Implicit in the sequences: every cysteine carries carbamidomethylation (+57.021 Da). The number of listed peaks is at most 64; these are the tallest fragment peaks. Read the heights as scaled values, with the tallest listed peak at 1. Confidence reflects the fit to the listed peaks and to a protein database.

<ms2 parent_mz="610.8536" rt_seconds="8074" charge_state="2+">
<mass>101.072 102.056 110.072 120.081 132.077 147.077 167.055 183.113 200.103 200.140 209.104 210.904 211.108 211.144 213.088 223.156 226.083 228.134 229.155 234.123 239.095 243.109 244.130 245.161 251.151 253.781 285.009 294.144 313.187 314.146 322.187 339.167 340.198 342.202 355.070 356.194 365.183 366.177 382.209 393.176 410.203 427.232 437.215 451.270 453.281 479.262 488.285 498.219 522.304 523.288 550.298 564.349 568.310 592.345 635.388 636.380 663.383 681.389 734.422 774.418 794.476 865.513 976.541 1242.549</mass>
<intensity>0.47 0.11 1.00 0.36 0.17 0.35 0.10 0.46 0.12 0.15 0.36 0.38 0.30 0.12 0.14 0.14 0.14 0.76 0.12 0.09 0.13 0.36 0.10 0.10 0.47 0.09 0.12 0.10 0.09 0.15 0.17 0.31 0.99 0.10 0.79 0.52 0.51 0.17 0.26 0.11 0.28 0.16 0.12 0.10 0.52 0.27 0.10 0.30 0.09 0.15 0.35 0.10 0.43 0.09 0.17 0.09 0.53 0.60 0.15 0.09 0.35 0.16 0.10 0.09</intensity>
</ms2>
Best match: LNQALLDLHAL
Match confidence: 99%
Could also be: none close
PTMs: none
Error: +0.1 ppm
Backbone bonds with an ion: 7 of 10
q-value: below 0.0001
From protein: Ferritin light chain (FTL, P02792)
Protein's organism: Homo sapiens
Observed mass: 1219.693 Da
Cleavage: one end was not made by the enzyme
Peak identities:
101.07  immonium Q
110.07  immonium H
200.10  QA internal
200.14  a2+
209.10  HA internal
211.11  b2-NH3+
223.16  LH-CO internal
228.13  b2+
243.11  NQ internal
251.15  LH internal
313.19  QAL internal
314.15  NQA internal
322.19  y3-H2O+
339.17  b3-NH3+
340.20  y3+
342.20  LLD internal
356.19  b3+
366.18  DLH internal
410.20  b4-NH3+
427.23  b4+
437.22  DLHA internal
453.28  y4+
479.26  LDLH internal
488.29  y9-H2O++
522.30  b5-H2O+
523.29  b5-NH3+
550.30  y5-H2O+
568.31  y5+
635.39  b6-H2O+
636.38  b6-NH3+
663.38  y6-H2O+
681.39  y6+
794.48  y7+
865.51  y8+
976.54  y9-NH3+

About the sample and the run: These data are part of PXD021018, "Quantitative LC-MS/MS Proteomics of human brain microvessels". Origin (species): Homo sapiens. Conditions of this sample: material: brain microvessels; extract: tryptic peptides (FASP). The protease used was trypsin. The measurements used Q Exactive HF as the mass spectrometer and HCD for fragmentation.